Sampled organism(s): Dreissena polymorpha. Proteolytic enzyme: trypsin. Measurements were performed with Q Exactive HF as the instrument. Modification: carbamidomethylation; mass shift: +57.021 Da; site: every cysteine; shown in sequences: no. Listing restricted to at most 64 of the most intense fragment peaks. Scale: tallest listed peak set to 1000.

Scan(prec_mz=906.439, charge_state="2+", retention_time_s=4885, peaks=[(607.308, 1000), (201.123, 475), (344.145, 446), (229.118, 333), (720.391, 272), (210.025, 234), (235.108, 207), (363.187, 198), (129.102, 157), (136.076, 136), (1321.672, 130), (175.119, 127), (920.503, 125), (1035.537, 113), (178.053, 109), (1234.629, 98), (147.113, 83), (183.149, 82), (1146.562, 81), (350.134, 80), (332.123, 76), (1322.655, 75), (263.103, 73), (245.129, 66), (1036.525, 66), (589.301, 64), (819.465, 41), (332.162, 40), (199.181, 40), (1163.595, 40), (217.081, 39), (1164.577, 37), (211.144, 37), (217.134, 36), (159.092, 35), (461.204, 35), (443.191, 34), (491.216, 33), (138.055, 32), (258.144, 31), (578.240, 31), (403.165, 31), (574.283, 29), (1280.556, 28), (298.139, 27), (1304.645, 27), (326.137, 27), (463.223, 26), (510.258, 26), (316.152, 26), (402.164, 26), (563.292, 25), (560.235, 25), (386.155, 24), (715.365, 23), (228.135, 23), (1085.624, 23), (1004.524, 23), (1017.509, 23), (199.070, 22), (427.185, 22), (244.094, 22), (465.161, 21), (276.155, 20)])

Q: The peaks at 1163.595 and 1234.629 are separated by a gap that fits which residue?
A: Gap of 71.034 observed, consistent with residue mass 71.037 for alanine (A).

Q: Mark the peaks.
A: {"129.102": "y(1)-18", "147.113": "y(1)", "183.149": "internal-LP-28", "199.070": "internal-DT-18", "201.123": "a(2)", "211.144": "internal-LP", "217.081": "internal-DT", "217.134": "internal-PF-28", "229.118": "b(2)", "235.108": "internal-FS", "244.094": "internal-QD", "245.129": "internal-PF", "258.144": "y(2)-18", "263.103": "internal-DF", "276.155": "y(2)", "316.152": "a(3)", "326.137": "b(3)-18", "332.123": "internal-DFS-18", "332.162": "internal-PFS", "344.145": "b(3)", "350.134": "internal-DFS", "363.187": "y(3)", "402.164": "internal-SAQD", "461.204": "internal-PFSE", "491.216": "b(4)", "510.258": "y(4)", "560.235": "b(5)-18", "578.240": "b(5)", "589.301": "y(5)-18", "607.308": "y(5)", "720.391": "y(6)", "819.465": "y(7)", "920.503": "y(8)", "1035.537": "y(9)", "1146.562": "y(10)-17", "1163.595": "y(10)", "1234.629": "y(11)", "1304.645": "y(12)-17", "1321.672": "y(12)"}

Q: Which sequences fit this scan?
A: DIDFSAQDTVLPFSEK
Estimated probability: 99%
Alternatives: -

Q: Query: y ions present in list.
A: y1, y2, y3, y4, y5, y6, y7, y8, y9, y10, y11 and y12.